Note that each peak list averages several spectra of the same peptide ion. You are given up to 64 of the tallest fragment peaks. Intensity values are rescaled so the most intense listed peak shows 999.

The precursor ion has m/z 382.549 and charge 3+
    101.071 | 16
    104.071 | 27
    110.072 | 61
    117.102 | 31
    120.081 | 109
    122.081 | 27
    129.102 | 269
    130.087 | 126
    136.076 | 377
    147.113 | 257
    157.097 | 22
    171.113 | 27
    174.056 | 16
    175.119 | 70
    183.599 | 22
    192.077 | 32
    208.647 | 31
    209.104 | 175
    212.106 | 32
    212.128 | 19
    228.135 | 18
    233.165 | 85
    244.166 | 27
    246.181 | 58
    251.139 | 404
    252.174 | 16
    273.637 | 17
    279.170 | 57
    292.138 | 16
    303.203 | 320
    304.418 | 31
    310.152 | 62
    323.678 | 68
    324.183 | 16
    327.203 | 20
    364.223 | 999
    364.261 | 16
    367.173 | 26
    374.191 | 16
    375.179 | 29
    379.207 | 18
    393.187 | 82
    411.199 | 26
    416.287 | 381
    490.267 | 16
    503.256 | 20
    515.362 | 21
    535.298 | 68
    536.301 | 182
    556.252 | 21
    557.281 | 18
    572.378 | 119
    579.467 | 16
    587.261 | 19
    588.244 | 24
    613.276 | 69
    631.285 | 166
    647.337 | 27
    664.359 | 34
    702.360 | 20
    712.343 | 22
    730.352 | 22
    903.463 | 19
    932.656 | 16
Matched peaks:
y1 +K 147.113
y2 +V 246.181
y3 +G 303.203
y4 +I 416.287
y4++ 208.647
y6 +GV 572.378
b2 +AH 209.104
b3 +T 310.152
b4 +T 411.199
b6 +YG 631.285
b7 +V 730.352
y1-H2O 129.102
y1-NH3 130.087
b3-H2O 292.138
b4-H2O 393.187
b5-H2O 556.252
b6-H2O 613.276
b7-H2O 712.343
a7 702.360
int GV 157.097
int IG 171.113
int GVIG 327.203
Imm-H 110.072
Imm-Y 136.076
Proposed peptides:
* AHTTYGVIGVK (0.99)
Modifications: none
Matched intensity: 50%
Protein match: Small ribosomal subunit protein uS3 (rpsC, P0A7V3)
Residues: 189-199
Taxon: Escherichia coli
Order not fixed by the main ion series: A1-H2

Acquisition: The sample was taken from Escherichia coli. Which fragmentation method? HCD.